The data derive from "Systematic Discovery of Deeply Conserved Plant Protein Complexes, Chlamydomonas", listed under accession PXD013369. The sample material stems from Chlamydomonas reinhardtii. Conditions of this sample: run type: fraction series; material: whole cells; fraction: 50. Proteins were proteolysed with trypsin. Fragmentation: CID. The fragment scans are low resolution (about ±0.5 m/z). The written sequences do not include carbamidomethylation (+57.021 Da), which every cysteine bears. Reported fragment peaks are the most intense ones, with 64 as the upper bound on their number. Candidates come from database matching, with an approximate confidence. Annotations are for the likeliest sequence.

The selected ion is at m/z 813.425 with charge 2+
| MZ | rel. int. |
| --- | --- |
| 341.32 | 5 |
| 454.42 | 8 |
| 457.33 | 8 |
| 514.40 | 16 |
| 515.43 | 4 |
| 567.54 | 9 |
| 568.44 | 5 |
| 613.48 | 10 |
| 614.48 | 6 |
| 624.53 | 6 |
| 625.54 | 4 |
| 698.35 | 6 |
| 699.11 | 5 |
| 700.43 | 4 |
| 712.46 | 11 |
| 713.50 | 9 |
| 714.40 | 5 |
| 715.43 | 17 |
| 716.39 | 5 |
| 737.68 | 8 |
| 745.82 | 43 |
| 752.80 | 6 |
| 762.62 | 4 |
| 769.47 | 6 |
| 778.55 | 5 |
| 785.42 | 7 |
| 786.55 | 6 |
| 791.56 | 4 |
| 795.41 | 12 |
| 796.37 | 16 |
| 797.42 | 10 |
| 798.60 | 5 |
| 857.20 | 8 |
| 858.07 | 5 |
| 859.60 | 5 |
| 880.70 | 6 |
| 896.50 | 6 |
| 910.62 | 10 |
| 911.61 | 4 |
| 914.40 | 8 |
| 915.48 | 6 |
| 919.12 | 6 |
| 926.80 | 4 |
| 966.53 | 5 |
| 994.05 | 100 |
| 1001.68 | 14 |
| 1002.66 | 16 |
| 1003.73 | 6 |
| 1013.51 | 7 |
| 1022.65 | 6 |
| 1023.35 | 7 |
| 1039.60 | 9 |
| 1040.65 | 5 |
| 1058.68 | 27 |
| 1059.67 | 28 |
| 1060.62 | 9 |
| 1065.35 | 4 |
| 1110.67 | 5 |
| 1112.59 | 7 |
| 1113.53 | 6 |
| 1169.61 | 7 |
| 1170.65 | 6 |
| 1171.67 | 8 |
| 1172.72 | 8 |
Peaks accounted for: 457.33: y3, 514.40: y4, 515.43: y4 isotope, 613.48: y5, 698.35: b7-H2O, 712.46: y6, 896.50: b9-H2O, 910.62: y8, 911.61: y8 isotope, 914.40: b9, 915.48: b9 isotope, 1013.51: b10, 1022.65: y9-NH3, 1039.60: y9, 1040.65: y9 isotope, 1110.67: y10, 1112.59: b11, 1113.53: b11 isotope, 1169.61: b12, 1170.65: b12 isotope
Proposed peptide: SLEADAEVVVVGYFK
Estimated confidence: very high
Mods: none | Formula: C75H116N16O24 | Calculated mass: 1624.8348 Da | Matched intensity: 23% | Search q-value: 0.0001 | Protein match: Protein disulfide-isomerase (PDI, O48949) | Organism: Chlamydomonas reinhardtii | Order taken from the database: S1-D5, Y13-K15